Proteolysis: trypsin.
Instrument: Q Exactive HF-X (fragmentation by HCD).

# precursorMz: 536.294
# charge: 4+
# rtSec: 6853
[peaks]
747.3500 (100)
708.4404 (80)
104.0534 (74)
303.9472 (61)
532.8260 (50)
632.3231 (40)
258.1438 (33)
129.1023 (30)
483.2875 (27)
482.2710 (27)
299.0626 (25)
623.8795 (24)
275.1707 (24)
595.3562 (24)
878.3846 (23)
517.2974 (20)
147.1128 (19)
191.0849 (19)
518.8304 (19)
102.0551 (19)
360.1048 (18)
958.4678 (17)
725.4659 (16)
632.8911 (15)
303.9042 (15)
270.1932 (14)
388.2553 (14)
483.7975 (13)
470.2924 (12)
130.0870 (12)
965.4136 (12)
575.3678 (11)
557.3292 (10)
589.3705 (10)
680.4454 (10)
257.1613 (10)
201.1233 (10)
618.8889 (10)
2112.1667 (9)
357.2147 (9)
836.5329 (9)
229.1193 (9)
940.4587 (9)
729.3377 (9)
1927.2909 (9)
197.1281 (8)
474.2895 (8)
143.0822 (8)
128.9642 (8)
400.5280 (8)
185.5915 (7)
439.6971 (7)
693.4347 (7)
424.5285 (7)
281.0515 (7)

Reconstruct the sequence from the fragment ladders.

The neutral mass of the precursor (m/z 536.294, 4+) is 2141.147 Da.

The y ladder begins at 19.018 (water plus a proton) and is read from the C-terminus:
y1 147.1128: +128.0950 = K
y2 275.1707: +128.0579 = Q
y3 388.2553: +113.0846 = L/I
y4 517.2974: +129.0421 = E
y5 632.3231: +115.0257 = D
y6 747.3500: +115.0269 = D
y7 878.3846: +131.0346 = M
y8 965.4136: +87.0290 = S
From the last y ion to the whole peptide (MH+): 1176.74 = an unassigned stretch

b series, read from the N-terminus, starting from a proton (1.007):
b2 270.1932: +269.1859 = a gap that could be L/I + R
b4 482.2710: +212.0778 = a gap that could be D + P
b5 595.3562: +113.0852 = L/I
b6 708.4404: +113.0842 = L/I
b7 836.5329: +128.0925 = K

Given the precursor mass, the b ion at 836.5329 and the y ion at 965.4136 break bonds that are 341.21 apart: an unassigned stretch

That gives <gap 269.1859><gap 212.0778>LLK<gap 341.21>SMDDELQK; these steps do not settle the rest. Leu and Ile weigh the same, so both are written L.

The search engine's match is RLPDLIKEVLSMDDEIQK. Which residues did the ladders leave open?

- RL: calculated 269.185, observed 269.1859
- PD: calculated 212.080, observed 212.0778
- EVL: calculated 341.195, observed 341.21
The peptide's calculated mass is 2141.140 Da.

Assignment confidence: very strong
Fragment assignments:
147.1128  y1
275.1707  y2
388.2553  y3
517.2974  y4
632.3231  y5
747.3500  y6
878.3846  y7
439.6971  y7^2
965.4136  y8
270.1932  b2
482.2710  b4
595.3562  b5
708.4404  b6
836.5329  b7
483.2875  b8^2
532.8260  b9^2
589.3705  b10^2
632.8911  b11^2
129.1023  y1-18
130.0870  y1-17
257.1613  y2-18
258.1438  y2-17
729.3377  y6-18
474.2895  b8-18^2
623.8795  b11-18^2
680.4454  a6
201.1233  int LS
229.1193  int DL
357.2147  int KEV
360.1048  int DDE
102.0551  E immonium
104.0534  M immonium